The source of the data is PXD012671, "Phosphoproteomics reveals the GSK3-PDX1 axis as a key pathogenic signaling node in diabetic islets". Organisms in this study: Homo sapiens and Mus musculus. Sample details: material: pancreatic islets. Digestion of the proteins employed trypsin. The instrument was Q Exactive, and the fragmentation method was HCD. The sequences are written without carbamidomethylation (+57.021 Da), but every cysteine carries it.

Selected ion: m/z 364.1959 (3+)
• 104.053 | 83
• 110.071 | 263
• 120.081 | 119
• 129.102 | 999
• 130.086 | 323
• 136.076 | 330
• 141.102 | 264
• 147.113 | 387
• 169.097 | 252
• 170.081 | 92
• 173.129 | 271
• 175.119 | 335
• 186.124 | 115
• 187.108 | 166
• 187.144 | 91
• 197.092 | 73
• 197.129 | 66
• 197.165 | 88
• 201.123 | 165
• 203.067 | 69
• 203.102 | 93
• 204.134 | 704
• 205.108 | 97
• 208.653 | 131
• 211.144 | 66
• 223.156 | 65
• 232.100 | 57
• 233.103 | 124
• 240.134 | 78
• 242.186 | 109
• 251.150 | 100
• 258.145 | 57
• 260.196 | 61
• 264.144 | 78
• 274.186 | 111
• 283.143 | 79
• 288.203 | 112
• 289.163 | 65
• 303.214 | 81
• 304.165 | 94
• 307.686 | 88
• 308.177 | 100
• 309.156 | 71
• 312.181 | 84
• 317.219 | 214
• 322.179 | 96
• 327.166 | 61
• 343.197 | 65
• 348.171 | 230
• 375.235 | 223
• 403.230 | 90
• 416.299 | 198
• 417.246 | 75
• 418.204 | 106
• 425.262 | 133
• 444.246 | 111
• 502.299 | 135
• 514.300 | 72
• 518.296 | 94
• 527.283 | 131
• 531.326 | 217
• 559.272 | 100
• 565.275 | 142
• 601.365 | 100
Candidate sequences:
1. KLSDDNTIGK | 99%
Modifications: none | Elemental formula: C45H79N13O18 | Error: -0.7 ppm | Explained intensity: 36% | Bond coverage: 6 of 9 | Protein's organism: Homo sapiens | Neutral mass: 1089.566 Da | Stretches of unproven order: K1-L2, S3-D4, N6-T7
Fragment ions: y1 (147.11) | y2 (204.13) | y3 (317.22) | b2 (242.19) | b4 (444.25) | b5 (559.27) | y1-18 (129.10) | y1-17 (130.09) | y2-18 (186.12) | y2-17 (187.11) | y4-17^2 (201.12) | y5-18 (514.30) | y5-17^2 (258.15)